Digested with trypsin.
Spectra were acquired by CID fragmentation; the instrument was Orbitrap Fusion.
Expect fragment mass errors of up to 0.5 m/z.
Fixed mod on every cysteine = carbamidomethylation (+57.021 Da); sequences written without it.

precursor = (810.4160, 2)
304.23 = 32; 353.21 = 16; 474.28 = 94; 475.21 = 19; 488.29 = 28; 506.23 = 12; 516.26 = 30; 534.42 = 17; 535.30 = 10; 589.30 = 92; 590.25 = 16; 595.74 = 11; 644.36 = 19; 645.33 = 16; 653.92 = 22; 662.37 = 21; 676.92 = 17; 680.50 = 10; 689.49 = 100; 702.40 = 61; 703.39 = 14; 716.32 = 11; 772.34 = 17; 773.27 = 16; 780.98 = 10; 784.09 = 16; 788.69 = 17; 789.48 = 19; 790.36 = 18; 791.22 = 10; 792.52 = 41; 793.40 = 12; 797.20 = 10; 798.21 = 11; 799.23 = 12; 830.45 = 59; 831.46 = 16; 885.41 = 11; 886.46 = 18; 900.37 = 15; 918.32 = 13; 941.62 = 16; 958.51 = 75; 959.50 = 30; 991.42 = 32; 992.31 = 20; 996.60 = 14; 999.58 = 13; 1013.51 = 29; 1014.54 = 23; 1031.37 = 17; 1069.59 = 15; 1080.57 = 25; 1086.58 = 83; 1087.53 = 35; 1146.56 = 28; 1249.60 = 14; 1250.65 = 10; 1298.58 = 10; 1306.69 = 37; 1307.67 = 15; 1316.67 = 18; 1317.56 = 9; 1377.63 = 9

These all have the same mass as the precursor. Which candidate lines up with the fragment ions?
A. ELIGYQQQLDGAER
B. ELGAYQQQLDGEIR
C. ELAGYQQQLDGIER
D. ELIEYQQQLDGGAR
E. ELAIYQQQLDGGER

C fits best.

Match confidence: 0.99
Annotated peaks:
304.23	y2
353.21	b4-H2O
474.28	y4
475.21	y4 M+1
506.23	a5
516.26	b5-H2O
534.42	b5
589.30	y5
590.25	y5 M+1
644.36	b6-H2O
653.92	y11^2
662.37	b6
689.49	y12^2
702.40	y6
703.39	y6 M+1
772.34	b7-H2O
830.45	y7
831.46	y7 M+1
900.37	b8-H2O
918.32	b8
958.51	y8
959.50	y8 M+1
1013.51	b9-H2O
1069.59	y9-NH3
1086.58	y9
1087.53	y9 M+1
1146.56	b10
1249.60	y10
1250.65	y10 M+1
1298.58	b12-H2O
1306.69	y11
1307.67	y11 M+1
1316.67	b12
1317.56	b12 M+1
1377.63	y12